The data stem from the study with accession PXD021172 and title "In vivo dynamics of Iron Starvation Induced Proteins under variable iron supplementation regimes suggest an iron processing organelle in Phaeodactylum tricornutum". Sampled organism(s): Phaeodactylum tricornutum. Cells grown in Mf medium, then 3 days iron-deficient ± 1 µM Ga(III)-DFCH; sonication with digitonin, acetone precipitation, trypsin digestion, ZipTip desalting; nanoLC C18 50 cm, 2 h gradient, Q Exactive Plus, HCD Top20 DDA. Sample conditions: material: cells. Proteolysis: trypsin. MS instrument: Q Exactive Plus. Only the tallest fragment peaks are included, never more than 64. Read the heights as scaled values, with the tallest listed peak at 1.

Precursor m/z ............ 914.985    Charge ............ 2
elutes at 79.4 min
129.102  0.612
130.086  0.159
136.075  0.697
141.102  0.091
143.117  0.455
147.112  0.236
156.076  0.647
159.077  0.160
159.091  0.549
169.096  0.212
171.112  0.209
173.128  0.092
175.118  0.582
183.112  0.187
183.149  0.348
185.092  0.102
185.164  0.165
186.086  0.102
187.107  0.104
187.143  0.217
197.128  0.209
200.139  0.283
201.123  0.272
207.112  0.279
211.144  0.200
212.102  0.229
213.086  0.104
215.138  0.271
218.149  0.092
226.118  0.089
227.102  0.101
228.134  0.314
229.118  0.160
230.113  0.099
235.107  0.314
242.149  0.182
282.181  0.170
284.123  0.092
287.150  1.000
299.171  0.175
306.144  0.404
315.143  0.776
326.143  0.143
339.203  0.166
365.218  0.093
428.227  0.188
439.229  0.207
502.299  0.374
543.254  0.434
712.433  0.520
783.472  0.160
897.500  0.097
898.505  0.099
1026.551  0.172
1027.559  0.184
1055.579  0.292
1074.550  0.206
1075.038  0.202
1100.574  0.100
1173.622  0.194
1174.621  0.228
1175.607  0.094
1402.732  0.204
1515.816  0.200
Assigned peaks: y1 at 147.112; y2 at 218.149; y6 at 502.299; y8 at 712.433; y9 at 783.472; y11 at 1026.551; y12 at 1173.622; b2 at 315.143; b3 at 428.227; b4 at 543.254; y1-H2O at 129.102; y1-NH3 at 130.086; y2-H2O at 200.139; y2-NH3 at 201.123; a2 at 287.150; internal-IGG at 228.134; internal-GLA at 242.149; internal-API at 282.181; internal-GGLA at 299.171; internal-APIG at 339.203; W immonium at 159.091; y11 isotope at 1027.559; y12 isotope at 1174.621
Proposed sequence: (+57.02)-AWIDLFENAPIGGGLAK
Chance of being right: 0.75
Neutral mass: 1827.955 Da